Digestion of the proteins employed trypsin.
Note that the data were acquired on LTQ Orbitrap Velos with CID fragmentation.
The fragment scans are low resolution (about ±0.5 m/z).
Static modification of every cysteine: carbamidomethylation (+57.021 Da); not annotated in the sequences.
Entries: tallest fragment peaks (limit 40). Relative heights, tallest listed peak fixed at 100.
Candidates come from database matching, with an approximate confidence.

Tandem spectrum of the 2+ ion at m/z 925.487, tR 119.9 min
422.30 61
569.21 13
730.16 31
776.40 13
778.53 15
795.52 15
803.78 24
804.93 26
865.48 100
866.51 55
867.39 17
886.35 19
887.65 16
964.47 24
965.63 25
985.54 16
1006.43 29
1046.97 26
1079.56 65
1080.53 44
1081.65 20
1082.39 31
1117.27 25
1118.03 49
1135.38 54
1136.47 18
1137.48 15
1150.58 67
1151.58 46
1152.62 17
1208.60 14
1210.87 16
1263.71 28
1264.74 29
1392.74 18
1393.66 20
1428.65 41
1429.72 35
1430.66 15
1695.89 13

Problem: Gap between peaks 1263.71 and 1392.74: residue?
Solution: Gap 129.03: glutamate (E), residue mass 129.04.

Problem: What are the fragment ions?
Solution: y4 at 422.30 | y7 at 778.53 | y8 at 865.48 | y9 at 964.47 | y10 at 1079.56 | y11 at 1150.58 | y12 at 1263.71 | y13 at 1392.74 | b9 at 886.35 | b10 at 985.54 | b14 at 1428.65 | b17 at 1695.89 | b6-H2O at 569.21 | y8 iso1 at 866.51 | y10 iso1 at 1080.53 | y11 iso1 at 1151.58 | b14 iso1 at 1429.72

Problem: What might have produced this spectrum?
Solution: SEGALELADVSNELPGLK(+8.01) (high)

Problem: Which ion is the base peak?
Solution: At m/z 865.48: y8, corresponding to the last 8 residues (SNELPGLK), charge 1+.

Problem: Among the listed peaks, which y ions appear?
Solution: y4, y7, y8, y9, y10, y11, y12 and y13.